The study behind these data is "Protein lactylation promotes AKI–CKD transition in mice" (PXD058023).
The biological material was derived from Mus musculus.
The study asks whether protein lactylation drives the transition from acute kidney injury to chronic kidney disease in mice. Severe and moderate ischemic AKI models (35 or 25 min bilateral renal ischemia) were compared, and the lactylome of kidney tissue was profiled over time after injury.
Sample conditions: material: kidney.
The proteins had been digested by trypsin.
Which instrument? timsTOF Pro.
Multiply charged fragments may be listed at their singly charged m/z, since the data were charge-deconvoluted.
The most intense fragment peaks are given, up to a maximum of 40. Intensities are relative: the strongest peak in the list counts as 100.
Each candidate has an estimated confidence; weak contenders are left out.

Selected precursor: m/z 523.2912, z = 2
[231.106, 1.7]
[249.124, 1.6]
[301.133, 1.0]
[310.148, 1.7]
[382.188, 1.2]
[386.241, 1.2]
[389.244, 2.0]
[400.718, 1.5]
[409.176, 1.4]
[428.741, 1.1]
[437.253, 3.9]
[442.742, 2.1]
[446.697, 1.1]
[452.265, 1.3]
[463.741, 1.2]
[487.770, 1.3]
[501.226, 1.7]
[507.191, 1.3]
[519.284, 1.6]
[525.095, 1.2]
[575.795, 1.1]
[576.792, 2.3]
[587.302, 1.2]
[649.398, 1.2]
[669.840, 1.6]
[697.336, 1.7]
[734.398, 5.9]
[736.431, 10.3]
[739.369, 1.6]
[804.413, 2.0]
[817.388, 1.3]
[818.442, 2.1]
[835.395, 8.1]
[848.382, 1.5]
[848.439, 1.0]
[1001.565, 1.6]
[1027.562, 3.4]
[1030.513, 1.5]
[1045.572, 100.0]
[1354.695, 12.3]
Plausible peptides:
1. TAHSLFK[hydroxyisobutyryl]R (0.40)
2. something else (0.60)
Precursor neutral mass: 1044.568 Da
Peak identities: y2 +K[hydroxyisobutyryl]R = 389.244, y4 +LF = 649.398, y5 +S = 736.431, y6^2 +H = 437.253, b3 +TAH = 310.148, y3-NH3 = 519.284, precursor = 1045.572